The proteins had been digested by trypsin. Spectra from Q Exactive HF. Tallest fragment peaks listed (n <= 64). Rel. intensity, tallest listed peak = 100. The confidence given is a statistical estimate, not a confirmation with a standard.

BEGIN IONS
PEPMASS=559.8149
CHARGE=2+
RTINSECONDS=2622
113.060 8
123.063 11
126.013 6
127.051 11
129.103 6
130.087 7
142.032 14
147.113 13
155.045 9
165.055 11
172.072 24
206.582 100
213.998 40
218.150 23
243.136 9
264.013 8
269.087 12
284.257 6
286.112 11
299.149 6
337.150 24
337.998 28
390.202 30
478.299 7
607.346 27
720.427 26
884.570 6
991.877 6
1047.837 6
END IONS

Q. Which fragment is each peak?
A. y1 147.113, y2 218.150, y4 478.299, y5 607.346, y6 720.427, b2 172.072, b3 286.112, y1-H2O 129.103, y1-NH3 130.087, b2-NH3 155.045, b3-NH3 269.087, internal IEF 390.202

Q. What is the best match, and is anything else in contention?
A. GNNLIEFLAK
Estimated confidence: high, 99%

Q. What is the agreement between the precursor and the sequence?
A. The theoretical m/z is 559.8139, which gives an error of +1.9 ppm.